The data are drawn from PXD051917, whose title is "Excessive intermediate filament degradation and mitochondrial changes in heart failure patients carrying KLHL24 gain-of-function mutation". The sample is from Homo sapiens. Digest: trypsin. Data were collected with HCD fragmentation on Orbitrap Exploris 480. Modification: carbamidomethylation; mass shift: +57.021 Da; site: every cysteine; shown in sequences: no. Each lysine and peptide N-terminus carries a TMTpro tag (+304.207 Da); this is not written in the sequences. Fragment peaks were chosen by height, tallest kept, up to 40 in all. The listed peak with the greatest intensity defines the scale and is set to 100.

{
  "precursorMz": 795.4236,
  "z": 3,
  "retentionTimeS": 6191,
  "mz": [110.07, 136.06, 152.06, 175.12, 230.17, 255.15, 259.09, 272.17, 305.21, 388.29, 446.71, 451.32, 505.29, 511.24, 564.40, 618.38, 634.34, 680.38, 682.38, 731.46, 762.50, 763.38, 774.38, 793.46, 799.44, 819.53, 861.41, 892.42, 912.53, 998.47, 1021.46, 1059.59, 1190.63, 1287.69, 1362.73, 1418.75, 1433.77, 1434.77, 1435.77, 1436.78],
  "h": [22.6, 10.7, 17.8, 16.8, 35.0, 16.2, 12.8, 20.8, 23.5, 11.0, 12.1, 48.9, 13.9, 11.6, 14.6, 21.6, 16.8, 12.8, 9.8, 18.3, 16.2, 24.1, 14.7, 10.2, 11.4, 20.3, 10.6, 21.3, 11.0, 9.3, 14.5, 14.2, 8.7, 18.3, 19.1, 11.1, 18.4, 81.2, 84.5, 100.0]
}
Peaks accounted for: y1 = 451.32, y2 = 564.40, y4 = 762.50, y5 = 819.53, b2 = 505.29, b3 = 634.34, b4 = 763.38, b5 = 892.42, b6 = 1021.46, tag ion = 305.21
First choice: EAEEEEASCLLGPTLK
P(correct): 99%
PTMs: only the fixed ones
Backbone bonds with an ion: 9 of 15
Source protein: Taperin (TPRN, Q4KMQ1)
Residues: 528-543
Species: Homo sapiens
Neutral mass: 2383.249 Da
Stretches of unproven order: E1-A2, A7-L11, P13-T14
Probable second peptide in the scan: AELLVTDINDHSPEFPER [z=3] - y1 = 175.12, b3 = 618.38, b4 = 731.46, y6 = 774.38, y7 = 861.41, y8 = 998.47